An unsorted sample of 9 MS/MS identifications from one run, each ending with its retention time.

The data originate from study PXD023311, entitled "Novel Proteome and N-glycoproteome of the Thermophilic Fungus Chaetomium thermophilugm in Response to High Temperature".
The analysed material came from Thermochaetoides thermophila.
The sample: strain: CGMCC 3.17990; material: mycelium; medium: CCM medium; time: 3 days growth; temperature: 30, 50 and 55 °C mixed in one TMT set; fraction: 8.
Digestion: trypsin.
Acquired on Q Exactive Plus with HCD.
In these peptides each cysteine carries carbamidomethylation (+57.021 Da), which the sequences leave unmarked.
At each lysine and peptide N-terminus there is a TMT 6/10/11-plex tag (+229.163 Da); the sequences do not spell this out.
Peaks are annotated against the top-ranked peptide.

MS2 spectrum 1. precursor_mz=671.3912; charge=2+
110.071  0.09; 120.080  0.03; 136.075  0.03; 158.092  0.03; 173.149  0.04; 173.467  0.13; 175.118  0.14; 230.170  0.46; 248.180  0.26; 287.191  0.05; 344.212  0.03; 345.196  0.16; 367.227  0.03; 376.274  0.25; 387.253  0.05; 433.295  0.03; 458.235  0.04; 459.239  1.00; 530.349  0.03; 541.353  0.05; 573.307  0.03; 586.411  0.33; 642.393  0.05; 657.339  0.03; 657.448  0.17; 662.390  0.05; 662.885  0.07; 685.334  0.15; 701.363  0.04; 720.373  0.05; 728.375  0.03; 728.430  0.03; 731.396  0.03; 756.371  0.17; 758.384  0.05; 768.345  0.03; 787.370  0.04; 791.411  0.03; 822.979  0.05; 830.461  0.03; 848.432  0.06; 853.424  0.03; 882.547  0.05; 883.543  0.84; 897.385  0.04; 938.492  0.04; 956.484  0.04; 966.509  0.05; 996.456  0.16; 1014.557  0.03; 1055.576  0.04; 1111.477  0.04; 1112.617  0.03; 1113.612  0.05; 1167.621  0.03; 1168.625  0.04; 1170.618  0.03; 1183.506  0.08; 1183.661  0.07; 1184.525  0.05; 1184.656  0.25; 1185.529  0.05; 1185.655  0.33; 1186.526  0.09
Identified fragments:
376.274 y1
586.411 y3
657.448 y4
883.543 y6
287.191 b1
344.212 b2
459.239 b3
685.334 b5
756.371 b6
853.424 b7
966.509 b8
657.339 a5
728.375 a6
662.390 prec-H2O++
230.170 intact tag
662.885 prec-H2O++ isotope
Proposed peptides: {"GGDPEAPLK": "secure, 99%"}
Retention time: 15.2 min

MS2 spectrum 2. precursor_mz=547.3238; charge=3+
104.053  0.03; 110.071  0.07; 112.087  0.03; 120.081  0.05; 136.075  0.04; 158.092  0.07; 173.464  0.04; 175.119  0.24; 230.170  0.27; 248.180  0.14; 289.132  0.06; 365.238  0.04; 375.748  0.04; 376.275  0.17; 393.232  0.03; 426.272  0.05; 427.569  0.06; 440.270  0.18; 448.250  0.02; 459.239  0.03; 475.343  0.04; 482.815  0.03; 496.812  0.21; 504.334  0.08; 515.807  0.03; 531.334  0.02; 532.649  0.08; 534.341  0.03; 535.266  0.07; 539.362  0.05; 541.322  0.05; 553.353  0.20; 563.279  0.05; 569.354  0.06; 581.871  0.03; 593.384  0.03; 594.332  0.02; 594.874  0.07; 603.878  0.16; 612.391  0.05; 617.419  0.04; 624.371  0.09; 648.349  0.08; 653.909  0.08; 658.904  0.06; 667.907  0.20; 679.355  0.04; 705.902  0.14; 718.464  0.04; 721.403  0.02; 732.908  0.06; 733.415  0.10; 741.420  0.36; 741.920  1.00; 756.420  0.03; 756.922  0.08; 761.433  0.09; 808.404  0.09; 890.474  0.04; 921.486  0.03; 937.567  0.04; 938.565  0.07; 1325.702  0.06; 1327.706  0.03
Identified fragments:
175.119 y1
535.266 y4
648.349 y5
761.433 y6
890.474 y7
624.371 y8++
393.232 b1
375.748 b2++
440.270 b3++
496.812 b4++
553.353 b5++
603.878 b6++
667.907 b7++
158.092 y1-NH3
289.132 y2-NH3
594.874 b6-H2O++
658.904 b7-H2O++
365.238 a1
541.322 prec-H2O+++
104.053 M immonium
112.087 R-NH3 immonium
136.075 Y immonium
230.170 intact tag
Proposed peptides: {"YKELITQMR": "secure, 99%"}
Retention time: 21.4 min

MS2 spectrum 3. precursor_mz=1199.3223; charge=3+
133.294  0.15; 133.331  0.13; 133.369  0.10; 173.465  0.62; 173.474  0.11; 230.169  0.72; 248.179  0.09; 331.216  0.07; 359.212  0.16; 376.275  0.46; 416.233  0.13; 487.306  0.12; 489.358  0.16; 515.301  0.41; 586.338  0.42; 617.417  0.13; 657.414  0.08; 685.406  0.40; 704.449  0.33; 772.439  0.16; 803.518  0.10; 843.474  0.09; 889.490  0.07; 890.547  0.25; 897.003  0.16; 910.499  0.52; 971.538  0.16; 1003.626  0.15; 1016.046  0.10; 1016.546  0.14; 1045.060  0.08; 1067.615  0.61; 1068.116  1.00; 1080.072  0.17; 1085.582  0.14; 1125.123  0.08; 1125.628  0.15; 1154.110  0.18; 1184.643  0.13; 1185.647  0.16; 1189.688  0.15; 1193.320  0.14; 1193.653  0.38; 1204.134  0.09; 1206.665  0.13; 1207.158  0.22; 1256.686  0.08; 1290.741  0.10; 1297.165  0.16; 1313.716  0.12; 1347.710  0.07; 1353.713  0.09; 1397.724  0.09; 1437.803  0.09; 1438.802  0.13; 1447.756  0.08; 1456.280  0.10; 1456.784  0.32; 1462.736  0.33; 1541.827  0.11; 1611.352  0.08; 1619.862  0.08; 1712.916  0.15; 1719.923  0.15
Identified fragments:
376.275 y1
489.358 y2
617.417 y3
704.449 y4
803.518 y5
890.547 y6
1003.626 y7
1189.688 y9
1290.741 y10
1437.803 y11
1067.615 y16++
1125.123 y17++
1206.665 y18++
1456.280 y23++
359.212 b1
416.233 b2
515.301 b3
586.338 b4
685.406 b5
772.439 b6
843.474 b7
971.538 b8
1085.582 b9
1184.643 b10
1347.710 b11
1462.736 b12
910.499 b13++
1016.046 b15++
1080.072 b17++
1204.134 b19++
1297.165 b21++
1353.713 b22++
1447.756 y23-NH3++
331.216 a1
487.306 a3
657.414 a5
1193.320 prec-H2O+++
1193.653 prec-NH3+++
230.169 intact tag
1016.546 b15++ isotope
1068.116 y16++ isotope
1125.628 y17++ isotope
1185.647 b10 isotope
1207.158 y18++ isotope
1438.802 y11 isotope
1456.784 y23++ isotope
Proposed peptides: {"EGVAVSAQNVYDKPNGAFTGEISVSQLK": "secure, 99%"}
Retention time: 26.4 min

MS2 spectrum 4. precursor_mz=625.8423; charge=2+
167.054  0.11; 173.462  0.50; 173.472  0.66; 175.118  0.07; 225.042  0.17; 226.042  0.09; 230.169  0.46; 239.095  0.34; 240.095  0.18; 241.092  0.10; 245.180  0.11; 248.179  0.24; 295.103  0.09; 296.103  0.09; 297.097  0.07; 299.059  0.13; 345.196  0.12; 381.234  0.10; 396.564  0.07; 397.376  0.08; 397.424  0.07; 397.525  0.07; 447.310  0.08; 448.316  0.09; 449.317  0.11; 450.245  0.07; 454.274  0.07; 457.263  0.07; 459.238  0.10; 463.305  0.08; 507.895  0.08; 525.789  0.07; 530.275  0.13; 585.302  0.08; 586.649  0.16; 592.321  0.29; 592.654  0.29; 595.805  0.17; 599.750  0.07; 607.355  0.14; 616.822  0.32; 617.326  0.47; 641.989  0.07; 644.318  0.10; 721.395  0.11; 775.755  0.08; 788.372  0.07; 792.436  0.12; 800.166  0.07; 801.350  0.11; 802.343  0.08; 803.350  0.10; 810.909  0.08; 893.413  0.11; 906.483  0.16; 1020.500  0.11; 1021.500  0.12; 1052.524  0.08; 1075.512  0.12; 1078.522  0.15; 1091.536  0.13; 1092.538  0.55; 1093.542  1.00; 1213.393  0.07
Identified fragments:
463.305 y2
607.355 y4
721.395 y5
792.436 y6
906.483 y7
345.196 b1
459.238 b2
530.275 b3
644.318 b4
788.372 b6
617.326 prec-NH3++
230.169 intact tag
Proposed peptides: {"DNANGSSK": "secure, 98%"}
Retention time: 6.8 min

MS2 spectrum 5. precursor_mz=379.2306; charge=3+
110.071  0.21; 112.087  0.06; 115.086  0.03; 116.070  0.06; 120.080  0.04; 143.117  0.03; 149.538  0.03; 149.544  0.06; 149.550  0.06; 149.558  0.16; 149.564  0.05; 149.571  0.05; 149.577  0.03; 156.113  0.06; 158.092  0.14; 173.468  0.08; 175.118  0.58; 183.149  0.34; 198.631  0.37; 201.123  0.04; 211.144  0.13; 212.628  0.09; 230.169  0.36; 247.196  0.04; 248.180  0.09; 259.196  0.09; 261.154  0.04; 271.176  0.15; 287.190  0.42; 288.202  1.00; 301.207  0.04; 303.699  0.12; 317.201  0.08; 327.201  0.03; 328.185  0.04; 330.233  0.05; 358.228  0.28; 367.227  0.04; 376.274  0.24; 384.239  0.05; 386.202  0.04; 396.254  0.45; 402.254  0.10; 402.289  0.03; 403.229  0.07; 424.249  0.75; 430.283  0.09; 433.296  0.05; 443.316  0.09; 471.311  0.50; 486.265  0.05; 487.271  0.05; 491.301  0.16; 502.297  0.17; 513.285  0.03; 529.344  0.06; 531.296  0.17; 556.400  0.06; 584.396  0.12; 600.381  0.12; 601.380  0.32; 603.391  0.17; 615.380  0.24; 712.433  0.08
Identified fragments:
175.118 y1
288.202 y2
403.229 y3
502.297 y4
615.380 y5
712.433 y6
287.190 b1
424.249 b2
212.628 b2++
261.154 b3++
367.227 b5++
158.092 y1-NH3
271.176 y2-NH3
386.202 y3-NH3
358.228 b5-H2O++
259.196 a1
396.254 a2
183.149 internal-PL-CO
211.144 internal-PL
328.185 internal-LVD
110.071 H immonium
112.087 R-NH3 immonium
230.169 intact tag
Proposed peptides: {"GHPLVDIR": "secure, 99%"}
Retention time: 13.4 min

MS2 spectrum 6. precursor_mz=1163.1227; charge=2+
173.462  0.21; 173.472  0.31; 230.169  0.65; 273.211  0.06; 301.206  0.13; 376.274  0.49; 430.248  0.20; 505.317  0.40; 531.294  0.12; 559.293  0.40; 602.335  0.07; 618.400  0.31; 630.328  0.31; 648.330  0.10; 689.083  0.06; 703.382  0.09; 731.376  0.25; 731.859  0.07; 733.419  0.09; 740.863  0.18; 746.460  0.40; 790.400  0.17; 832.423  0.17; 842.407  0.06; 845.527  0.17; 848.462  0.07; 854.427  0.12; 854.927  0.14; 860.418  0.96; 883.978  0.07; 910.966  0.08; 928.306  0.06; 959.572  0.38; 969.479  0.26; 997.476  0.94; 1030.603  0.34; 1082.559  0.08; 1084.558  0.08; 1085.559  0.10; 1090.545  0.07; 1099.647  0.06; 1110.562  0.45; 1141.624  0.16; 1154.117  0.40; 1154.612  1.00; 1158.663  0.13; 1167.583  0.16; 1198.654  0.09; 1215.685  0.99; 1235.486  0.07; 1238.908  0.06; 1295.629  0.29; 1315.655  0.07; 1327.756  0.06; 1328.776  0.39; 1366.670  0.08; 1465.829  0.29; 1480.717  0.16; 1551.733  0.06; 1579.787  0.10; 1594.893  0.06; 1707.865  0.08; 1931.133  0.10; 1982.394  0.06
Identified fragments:
376.274 y1
505.317 y2
618.400 y3
746.460 y4
845.527 y5
959.572 y6
1030.603 y7
1158.663 y8
1215.685 y9
1328.776 y10
1465.829 y11
733.419 y11++
848.462 y13++
883.978 y14++
301.206 b1
430.248 b2
559.293 b3
630.328 b4
731.376 b5
860.418 b6
997.476 b7
1110.562 b8
1167.583 b9
1295.629 b10
648.330 b10++
1366.670 b11
1480.717 b12
740.863 b12++
1579.787 b13
790.400 b13++
854.427 b14++
910.966 b15++
1198.654 y9-NH3
842.407 b6-H2O
731.859 b12-H2O++
273.211 a1
531.294 a3
602.335 a4
703.382 a5
832.423 a6
969.479 a7
1082.559 a8
1154.117 prec-H2O++
1154.612 prec-NH3++
230.169 intact tag
854.927 b14++ isotope
Proposed peptides: {"AEEATEHLGQANVQIEK": "secure, 99%"}
Retention time: 16.9 min

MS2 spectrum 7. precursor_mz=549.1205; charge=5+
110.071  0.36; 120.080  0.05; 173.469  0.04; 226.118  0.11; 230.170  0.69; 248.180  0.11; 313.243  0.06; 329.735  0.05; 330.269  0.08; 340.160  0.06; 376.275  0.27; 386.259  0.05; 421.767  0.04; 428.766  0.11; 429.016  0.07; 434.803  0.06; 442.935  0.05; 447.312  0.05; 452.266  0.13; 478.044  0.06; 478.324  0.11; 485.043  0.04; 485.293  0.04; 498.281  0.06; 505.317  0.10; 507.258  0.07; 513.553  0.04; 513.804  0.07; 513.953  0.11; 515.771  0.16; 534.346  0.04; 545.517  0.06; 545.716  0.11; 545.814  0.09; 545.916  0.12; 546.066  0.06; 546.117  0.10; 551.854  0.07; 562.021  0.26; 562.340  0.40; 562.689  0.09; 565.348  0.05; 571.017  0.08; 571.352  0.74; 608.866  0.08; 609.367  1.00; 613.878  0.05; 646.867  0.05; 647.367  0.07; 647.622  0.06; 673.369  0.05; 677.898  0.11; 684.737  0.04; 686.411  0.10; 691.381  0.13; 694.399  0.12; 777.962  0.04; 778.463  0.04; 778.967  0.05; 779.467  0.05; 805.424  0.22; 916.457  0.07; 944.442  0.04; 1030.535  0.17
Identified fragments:
376.275 y1
505.317 y2
562.340 y3
691.381 y4
805.424 y5
1030.535 y7
515.771 y7++
694.399 y8++
329.735 b2++
434.803 b4++
478.324 b5++
551.854 b6++
609.367 b7++
677.898 b8++
452.266 b8+++
571.352 b9+++
673.369 y4-H2O
916.457 y6-NH3
507.258 y7-NH3++
545.517 prec-H2O^5
545.716 prec-NH3^5
226.118 internal-PQ
340.160 internal-PQN
110.071 H immonium
120.080 F immonium
230.170 intact tag
545.916 prec-NH3^5 isotope
546.117 prec-NH3^5 2nd isotope
Proposed peptides: {"AKPLSFDHKPQNEGEK": "secure, 99%"}
Retention time: 13.4 min

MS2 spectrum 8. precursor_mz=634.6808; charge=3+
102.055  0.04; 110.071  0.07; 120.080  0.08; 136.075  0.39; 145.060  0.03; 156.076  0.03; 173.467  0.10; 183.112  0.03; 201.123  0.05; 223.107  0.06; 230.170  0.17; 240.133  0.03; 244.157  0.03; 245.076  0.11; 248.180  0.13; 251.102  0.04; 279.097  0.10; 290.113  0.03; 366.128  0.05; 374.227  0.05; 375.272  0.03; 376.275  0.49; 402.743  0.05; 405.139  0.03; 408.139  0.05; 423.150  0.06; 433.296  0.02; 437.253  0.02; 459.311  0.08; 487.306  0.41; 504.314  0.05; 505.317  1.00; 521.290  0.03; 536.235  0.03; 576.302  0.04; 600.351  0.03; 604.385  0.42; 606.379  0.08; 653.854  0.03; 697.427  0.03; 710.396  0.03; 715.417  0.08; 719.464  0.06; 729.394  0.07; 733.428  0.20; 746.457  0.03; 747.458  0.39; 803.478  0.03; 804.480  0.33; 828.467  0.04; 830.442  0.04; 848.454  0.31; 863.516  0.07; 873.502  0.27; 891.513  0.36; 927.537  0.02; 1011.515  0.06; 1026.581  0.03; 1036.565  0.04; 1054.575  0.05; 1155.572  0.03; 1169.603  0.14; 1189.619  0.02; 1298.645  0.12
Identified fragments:
376.275 y1
505.317 y2
604.385 y3
733.428 y4
848.454 y5
1011.515 y6
1155.572 y8
374.227 b2
487.306 b3
747.458 b5
804.480 b6
891.513 b7
1054.575 b8
1169.603 b9
1298.645 b10
244.157 y2-H2O++
715.417 y4-H2O
830.442 y5-H2O
873.502 b7-H2O
1036.565 b8-H2O
459.311 a3
719.464 a5
863.516 a7
1026.581 a8
145.060 internal-GS
223.107 internal-SY-CO
245.076 internal-DE
251.102 internal-SY
279.097 internal-YD
366.128 internal-SYD
408.139 internal-YDE
423.150 internal-GSYD
102.055 E immonium
120.080 F immonium
136.075 Y immonium
230.170 intact tag
Proposed peptides: {"SGIFLGSYDEVEK": "secure, 99%"}
Retention time: 27.1 min

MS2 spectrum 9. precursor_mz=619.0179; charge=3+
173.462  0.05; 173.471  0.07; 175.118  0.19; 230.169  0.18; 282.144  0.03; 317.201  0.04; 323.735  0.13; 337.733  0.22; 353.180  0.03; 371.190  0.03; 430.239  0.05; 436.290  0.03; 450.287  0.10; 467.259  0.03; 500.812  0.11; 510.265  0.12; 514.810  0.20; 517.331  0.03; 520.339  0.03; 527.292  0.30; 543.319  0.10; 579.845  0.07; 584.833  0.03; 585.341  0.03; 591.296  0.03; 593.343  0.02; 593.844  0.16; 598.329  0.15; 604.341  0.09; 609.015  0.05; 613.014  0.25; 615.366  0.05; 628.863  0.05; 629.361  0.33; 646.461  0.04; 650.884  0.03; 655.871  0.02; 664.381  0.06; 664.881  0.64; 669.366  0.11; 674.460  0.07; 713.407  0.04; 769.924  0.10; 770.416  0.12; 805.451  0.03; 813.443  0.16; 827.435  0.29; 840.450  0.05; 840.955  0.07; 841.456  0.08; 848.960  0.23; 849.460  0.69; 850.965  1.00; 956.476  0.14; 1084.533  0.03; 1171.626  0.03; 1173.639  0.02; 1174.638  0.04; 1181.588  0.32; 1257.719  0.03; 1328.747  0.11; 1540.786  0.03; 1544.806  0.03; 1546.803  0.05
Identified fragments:
175.118 y1
430.239 y4
527.292 y5
598.329 y6
669.366 y7
770.416 y8
827.435 y9
956.476 y10
1084.533 y11
1181.588 y12
591.296 y12++
769.924 y13++
317.201 b1
674.460 b2
337.733 b2++
450.287 b4++
514.810 b5++
543.319 b6++
593.844 b7++
1257.719 b8
629.361 b8++
1328.747 b9
664.881 b9++
713.407 b10++
805.451 b12++
510.265 y5-NH3
584.833 b7-H2O++
655.871 b9-H2O++
646.461 a2
613.014 prec-H2O+++
282.144 internal-PPS
353.180 internal-APPS
230.169 intact tag
Proposed peptides: {"SKPQEGTAAPPSAR": "secure, 99%"}
Retention time: 8.0 min